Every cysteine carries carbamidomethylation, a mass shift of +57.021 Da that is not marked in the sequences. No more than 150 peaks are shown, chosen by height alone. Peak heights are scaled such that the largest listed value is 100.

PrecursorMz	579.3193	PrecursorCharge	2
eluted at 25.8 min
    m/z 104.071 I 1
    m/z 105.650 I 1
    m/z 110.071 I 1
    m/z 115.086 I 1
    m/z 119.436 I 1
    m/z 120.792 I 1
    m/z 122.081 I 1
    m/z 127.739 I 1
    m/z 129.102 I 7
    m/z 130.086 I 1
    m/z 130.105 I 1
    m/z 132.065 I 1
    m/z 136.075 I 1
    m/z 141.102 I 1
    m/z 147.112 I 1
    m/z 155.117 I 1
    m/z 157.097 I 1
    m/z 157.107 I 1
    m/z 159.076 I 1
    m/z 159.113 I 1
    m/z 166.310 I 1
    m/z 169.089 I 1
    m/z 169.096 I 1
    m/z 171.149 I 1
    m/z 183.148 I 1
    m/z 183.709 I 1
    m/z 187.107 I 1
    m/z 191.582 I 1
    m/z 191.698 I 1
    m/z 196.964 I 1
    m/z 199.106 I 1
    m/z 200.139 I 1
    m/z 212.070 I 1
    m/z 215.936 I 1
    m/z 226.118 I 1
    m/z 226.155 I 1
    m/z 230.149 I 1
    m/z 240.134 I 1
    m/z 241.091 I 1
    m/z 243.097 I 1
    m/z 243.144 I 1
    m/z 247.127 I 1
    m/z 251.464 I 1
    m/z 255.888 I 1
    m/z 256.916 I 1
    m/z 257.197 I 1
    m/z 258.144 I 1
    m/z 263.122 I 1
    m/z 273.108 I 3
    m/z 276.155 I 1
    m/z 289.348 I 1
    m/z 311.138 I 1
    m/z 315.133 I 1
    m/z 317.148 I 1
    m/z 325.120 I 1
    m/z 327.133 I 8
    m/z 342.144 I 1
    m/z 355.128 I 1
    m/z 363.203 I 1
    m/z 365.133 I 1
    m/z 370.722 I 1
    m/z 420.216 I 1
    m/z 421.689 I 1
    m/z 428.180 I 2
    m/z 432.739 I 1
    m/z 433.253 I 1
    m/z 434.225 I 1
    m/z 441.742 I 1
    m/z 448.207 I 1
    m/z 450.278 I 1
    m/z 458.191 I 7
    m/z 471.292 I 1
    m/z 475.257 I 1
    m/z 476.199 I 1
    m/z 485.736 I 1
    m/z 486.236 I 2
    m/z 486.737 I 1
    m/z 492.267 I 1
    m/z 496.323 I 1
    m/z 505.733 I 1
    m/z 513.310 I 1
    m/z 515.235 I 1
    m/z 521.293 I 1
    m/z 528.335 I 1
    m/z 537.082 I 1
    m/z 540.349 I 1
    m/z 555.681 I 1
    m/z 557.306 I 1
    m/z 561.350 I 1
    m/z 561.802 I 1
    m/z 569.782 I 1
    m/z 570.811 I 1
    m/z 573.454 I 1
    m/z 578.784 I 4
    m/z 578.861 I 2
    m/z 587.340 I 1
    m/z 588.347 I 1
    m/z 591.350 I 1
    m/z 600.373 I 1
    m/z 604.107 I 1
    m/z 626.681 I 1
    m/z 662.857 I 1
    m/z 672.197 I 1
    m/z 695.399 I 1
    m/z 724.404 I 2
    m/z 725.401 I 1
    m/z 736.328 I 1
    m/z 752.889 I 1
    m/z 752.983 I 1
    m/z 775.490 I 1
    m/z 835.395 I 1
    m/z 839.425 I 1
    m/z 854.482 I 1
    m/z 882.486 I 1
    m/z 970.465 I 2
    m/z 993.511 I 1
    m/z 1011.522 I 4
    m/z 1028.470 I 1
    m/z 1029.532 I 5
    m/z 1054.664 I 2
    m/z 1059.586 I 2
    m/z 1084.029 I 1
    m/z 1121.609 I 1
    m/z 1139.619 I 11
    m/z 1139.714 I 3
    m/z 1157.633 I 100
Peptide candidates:
  RLYKYGTEK	0.90
Modified residues: none | Monoisotopic mass: 1156.6241 Da | Error: -0.0 ppm | Matched intensity: 57% | Cleavages seen: 5 of 8 | Species: Homo sapiens | Order not shown by the fragments: R1-Y3, G6-T7
Identified fragments: 147.112 is y1, 276.155 is y2, 434.225 is y4, 433.253 is b3, 561.350 is b4, 724.404 is b5, 882.486 is b7, 441.742 is b7++, 1011.522 is b8, 129.102 is y1-H2O, 130.086 is y1-NH3, 258.144 is y2-H2O, 492.267 is y8-H2O++, 432.739 is b7-H2O++, 993.511 is b8-H2O, 854.482 is a7, 570.811 is precursor-NH3++, 1157.633 is precursor, 136.075 is imm(Y), 130.105 is y1-H2O 13C

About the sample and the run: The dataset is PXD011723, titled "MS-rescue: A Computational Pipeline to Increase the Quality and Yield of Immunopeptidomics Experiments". The sample originates from Homo sapiens. Immunopeptidomics of the Jurkat T-cell leukemia line, in which HLA class I peptides were isolated after cell lysis with different detergents at concentrations above or below their critical micelle concentration. The data serve to test a computational pipeline that refines peptide-spectrum assignment using the HLA allele binding specificities of the cell line. Was there a digestion step? No, the peptides were measured without protease treatment. The measurements were made on Orbitrap Fusion Lumos.